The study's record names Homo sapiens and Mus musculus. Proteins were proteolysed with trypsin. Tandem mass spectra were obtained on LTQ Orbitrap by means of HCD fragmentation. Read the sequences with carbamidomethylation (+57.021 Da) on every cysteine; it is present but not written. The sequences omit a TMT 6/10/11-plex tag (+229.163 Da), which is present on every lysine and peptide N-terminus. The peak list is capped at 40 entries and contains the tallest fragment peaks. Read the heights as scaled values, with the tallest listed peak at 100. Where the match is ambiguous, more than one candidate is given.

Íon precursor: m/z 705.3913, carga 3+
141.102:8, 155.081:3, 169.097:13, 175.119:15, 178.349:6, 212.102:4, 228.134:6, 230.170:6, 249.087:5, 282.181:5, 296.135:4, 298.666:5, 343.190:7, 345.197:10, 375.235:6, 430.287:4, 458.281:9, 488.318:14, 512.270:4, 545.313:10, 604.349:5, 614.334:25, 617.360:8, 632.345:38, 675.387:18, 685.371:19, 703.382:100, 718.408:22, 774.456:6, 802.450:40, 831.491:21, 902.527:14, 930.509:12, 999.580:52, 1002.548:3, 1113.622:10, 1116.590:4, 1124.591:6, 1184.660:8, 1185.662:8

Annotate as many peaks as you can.
y1 at 175.119 | y3 at 375.235 | y4 at 488.318 | y5 at 617.360 | y6 at 718.408 | y7 at 831.491 | y8 at 902.527 | y9 at 999.580 | y10 at 1113.622 | y11 at 1184.660 | b1 at 345.197 | b2 at 458.281 | b3 at 545.313 | b4 at 632.345 | b5 at 703.382 | b6 at 802.450 | b7 at 930.509 | b4-H2O at 614.334 | b5-H2O at 685.371 | a2 at 430.287 | a4 at 604.349 | a5 at 675.387 | a6 at 774.456 | int(PA-CO) at 141.102 | int(PA) at 169.097 | int(NP) at 212.102 | int(VQ) at 228.134 | int(PAL) at 282.181 | int(PALTE) at 512.270 | intact tag at 230.170 | y11 M+1 at 1185.662

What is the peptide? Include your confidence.
DISSAVQANPALTELSLR (prob. 0.99)

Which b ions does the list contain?
b1, b2, b3, b4, b5, b6 and b7.

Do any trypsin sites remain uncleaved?
The peptide contains none.

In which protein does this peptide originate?
Ribonuclease inhibitor (Rnh1, Q91VI7, Mus musculus), residues 42 to 59.